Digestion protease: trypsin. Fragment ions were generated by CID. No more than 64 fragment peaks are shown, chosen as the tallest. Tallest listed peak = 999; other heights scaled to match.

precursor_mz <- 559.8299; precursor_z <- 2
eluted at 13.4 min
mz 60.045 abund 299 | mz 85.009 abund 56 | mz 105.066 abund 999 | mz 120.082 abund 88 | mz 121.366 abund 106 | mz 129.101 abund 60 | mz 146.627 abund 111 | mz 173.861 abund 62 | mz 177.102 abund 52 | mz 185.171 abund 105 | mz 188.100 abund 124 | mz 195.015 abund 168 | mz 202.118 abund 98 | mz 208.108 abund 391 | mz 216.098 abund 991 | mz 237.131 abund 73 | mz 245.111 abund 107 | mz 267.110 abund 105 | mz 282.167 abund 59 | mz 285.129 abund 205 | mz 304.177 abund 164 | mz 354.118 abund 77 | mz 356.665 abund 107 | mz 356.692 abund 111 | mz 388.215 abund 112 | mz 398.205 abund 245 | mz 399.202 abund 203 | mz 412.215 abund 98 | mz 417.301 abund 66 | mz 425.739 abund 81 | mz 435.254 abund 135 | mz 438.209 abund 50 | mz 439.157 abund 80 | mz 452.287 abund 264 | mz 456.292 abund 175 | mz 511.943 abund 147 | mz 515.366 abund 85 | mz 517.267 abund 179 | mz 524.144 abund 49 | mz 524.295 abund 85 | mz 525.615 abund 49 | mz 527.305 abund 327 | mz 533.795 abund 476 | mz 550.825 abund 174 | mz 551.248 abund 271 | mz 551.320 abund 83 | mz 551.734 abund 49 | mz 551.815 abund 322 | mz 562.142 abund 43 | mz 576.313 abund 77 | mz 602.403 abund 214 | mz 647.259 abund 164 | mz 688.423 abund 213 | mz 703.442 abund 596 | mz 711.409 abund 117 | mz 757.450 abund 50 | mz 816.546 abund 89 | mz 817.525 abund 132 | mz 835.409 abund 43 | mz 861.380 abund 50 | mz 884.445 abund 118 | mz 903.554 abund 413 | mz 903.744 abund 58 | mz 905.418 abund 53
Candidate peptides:
1) SQSLTSVIRK (99%)
Calculated monoisotopic mass: 1117.6455 Da | Explained intensity: 36% | Backbone bonds with an ion: 5 of 9 | Order taken from the database: S1-Q2, V7-K10
Interpreted peaks:
| m/z | ion |
|---|---|
| 60.05 | a1 |
| 129.10 | y1-H2O |
| 188.10 | a2 |
| 216.10 | b2 |
| 398.21 | b4-H2O |
| 452.29 | y8²⁺ |
| 456.29 | internal SVIR |
| 515.37 | y4 |
| 517.27 | b5 |
| 550.83 | precursor-H2O²⁺ |
| 551.32 | precursor-NH3²⁺ |
| 602.40 | y5 |
| 703.44 | y6 |
| 816.55 | y7 |
| 903.55 | y8 |